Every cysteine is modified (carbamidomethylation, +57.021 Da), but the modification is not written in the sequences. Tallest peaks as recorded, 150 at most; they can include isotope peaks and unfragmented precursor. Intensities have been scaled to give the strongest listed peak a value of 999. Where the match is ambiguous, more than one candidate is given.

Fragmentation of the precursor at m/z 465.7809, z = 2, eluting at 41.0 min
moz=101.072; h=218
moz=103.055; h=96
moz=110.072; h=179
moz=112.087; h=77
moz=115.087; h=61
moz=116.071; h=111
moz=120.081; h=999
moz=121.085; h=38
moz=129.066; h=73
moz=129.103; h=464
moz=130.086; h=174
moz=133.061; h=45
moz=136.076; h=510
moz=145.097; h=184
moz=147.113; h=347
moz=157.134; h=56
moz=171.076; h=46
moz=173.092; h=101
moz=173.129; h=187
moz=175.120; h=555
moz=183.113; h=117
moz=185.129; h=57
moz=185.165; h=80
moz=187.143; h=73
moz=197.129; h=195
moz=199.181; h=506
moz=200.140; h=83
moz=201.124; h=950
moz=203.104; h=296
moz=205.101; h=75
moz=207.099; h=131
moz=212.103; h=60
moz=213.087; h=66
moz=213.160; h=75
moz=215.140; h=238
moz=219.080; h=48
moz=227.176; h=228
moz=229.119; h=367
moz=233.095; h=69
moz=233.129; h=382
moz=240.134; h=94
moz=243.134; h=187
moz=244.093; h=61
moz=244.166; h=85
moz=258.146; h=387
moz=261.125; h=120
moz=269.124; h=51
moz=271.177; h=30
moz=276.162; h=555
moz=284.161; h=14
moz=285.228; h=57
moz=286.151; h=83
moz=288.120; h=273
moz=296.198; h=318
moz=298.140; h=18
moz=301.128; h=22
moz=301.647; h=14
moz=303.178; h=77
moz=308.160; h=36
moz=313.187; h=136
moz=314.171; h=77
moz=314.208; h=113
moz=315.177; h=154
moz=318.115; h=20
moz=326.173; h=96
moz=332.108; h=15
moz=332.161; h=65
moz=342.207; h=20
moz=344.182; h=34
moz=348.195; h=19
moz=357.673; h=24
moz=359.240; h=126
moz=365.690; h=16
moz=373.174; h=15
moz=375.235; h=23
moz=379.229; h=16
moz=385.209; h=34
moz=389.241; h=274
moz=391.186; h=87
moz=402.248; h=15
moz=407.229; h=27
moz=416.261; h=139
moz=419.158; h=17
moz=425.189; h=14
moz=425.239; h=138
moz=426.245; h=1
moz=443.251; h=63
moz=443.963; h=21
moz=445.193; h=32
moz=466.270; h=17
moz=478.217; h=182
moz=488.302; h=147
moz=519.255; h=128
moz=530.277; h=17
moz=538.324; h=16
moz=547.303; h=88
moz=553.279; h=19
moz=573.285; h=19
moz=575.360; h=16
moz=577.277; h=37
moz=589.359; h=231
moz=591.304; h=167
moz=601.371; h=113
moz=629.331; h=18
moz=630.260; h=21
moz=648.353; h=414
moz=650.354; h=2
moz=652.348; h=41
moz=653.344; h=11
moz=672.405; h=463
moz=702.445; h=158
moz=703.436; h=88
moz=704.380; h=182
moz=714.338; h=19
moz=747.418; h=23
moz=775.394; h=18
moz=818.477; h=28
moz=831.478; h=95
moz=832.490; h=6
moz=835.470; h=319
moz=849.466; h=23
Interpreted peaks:
147.11 y1
389.24 y3
488.30 y4
589.36 y5
702.45 y6
831.48 y7
229.12 b2
342.21 b3
443.25 b4
129.10 y1-H2O
130.09 y1-NH3
258.15 y2-H2O
425.24 b4-H2O
201.12 a2
314.21 a3
326.17 EIT-H2O internal
344.18 EIT internal
426.25 b4-H2O 13C
Rank 1: VEITVLEK (secure)
Modified residues: none; Molecular formula: C42H75N9O14; Mass error: +4.2 ppm; Bonds covered: 6 of 7; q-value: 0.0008; Protein: OmpA-like domain-containing protein (HMPREF9195_01671, A0AA87NRK1); Residues: 427-434; Neutral mass: 929.547 Da
Likely interfering peptide: TADMQTVTMIQR (3+, m/z 465.57): b2 173.09, y1 175.12, b3 288.12, y2 303.18, y3 416.26, b4 419.16, y4 547.30, y5 648.35, y6 747.42

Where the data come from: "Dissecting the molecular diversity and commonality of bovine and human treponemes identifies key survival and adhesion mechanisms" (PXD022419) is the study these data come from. Experimental condition: material: cell pellet. The enzyme used for digestion was trypsin. The spectra were recorded on Q Exactive.